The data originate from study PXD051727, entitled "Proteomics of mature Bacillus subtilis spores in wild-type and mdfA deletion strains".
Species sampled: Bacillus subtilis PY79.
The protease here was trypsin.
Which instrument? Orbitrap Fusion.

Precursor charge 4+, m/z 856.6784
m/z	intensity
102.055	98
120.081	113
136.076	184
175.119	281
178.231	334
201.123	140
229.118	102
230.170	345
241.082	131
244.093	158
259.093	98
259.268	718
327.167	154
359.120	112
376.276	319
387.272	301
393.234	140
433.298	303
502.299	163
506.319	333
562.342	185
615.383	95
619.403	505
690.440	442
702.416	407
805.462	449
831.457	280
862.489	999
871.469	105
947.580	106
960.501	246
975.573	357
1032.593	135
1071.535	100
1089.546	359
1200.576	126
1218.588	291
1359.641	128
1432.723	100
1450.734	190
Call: (+229.16)-YLLAN(+0.98)GLGSDTDIAVQDDIEEEESLDIVR with an M+1 precursor
Est. probability: 90%
Modifications: a TMT 6/10/11-plex tag on the N-terminus and deamidation on N5; Intensity explained: 77%; Backbone bonds with an ion: 18 of 28; Protein: Ribosome hibernation promotion factor (yvyD, P28368); Protein positions: 107-135
Ion assignments: [(102.055, "imm(E)"), (136.076, "imm(Y)"), (175.119, "y1"), (201.123, "int. SL"), (229.118, "int. DI"), (230.170, "tag ion"), (241.082, "int. EE-18"), (244.093, "int. QD"), (259.093, "int. EE"), (359.120, "int. QDD"), (387.272, "y3"), (393.234, "b1"), (502.299, "y4"), (506.319, "b2"), (615.383, "y5"), (619.403, "b3"), (690.440, "b4"), (702.416, "y6"), (805.462, "b5"), (831.457, "y7"), (862.489, "b6"), (947.580, "a7"), (960.501, "y8"), (975.573, "b7"), (1032.593, "b8"), (1071.535, "y9-18"), (1089.546, "y9"), (1200.576, "y10-18"), (1218.588, "y10"), (1432.723, "b12-18"), (1450.734, "b12")]